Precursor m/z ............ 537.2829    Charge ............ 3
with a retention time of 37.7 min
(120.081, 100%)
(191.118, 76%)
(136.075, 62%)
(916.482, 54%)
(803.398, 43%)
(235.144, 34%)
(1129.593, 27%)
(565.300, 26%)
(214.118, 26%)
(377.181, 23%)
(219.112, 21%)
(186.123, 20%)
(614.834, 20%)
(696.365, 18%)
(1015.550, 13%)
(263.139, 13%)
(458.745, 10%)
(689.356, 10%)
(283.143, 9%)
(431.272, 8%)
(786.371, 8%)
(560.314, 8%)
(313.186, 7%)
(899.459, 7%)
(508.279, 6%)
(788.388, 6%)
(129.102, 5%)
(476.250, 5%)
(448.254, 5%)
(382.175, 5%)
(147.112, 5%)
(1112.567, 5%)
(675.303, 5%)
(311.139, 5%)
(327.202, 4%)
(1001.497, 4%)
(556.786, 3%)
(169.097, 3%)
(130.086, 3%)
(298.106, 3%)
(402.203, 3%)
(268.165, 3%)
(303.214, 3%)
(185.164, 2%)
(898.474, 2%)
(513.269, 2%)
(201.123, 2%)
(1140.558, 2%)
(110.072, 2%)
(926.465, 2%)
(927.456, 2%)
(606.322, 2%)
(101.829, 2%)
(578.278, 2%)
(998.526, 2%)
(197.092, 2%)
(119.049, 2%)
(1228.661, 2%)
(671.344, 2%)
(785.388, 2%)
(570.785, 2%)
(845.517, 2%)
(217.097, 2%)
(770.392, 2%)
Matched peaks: 147.112 = y1 | 303.214 = y2 | 431.272 = y3 | 560.314 = y4 | 689.356 = y5 | 803.398 = y6 | 402.203 = y6 2+ | 916.482 = y7 | 458.745 = y7 2+ | 1015.550 = y8 | 508.279 = y8 2+ | 1129.593 = y9 | 565.300 = y9 2+ | 1228.661 = y10 | 614.834 = y10 2+ | 696.365 = y11 2+ | 219.112 = b2 | 382.175 = b3 | 129.102 = y1-H2O | 130.086 = y1-NH3 | 671.344 = y5-H2O | 785.388 = y6-H2O | 786.371 = y6-NH3 | 898.474 = y7-H2O | 899.459 = y7-NH3 | 998.526 = y8-NH3 | 1112.567 = y9-NH3 | 556.786 = y9-NH3 2+ | 606.322 = y10-NH3 2+ | 191.118 = a2 | 186.123 = internal VN-CO | 214.118 = internal VN | 235.144 = internal YV-CO | 263.139 = internal YV | 283.143 = internal FY-CO | 311.139 = internal FY | 313.186 = internal VNV | 327.202 = internal NVL | 377.181 = internal YVN | 476.250 = internal YVNV | 120.081 = Imm-F | 136.075 = Imm-Y
Rank 1: AFYVNVLNEEQRK (firm)
Modified residues: none
Theoretical neutral mass: 1608.8260 Da
Intensity explained: 92%
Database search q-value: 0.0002
Protein: Catalase (CAT, P04040)
Position in protein: 445-457
Species: Homo sapiens
Measured neutral mass: 1608.827 Da

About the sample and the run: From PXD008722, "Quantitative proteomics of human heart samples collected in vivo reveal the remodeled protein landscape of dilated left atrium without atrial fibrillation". The sample comes from Homo sapiens. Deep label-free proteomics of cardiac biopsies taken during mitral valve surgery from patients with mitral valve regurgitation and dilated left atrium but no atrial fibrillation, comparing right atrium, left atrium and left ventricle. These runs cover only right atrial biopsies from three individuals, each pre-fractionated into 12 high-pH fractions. Sample conditions: material: right atrium biopsy; clinical group: mitral valve regurgitation; fraction: 11. The digest was prepared with trypsin. Instrument: Q Exactive, HCD.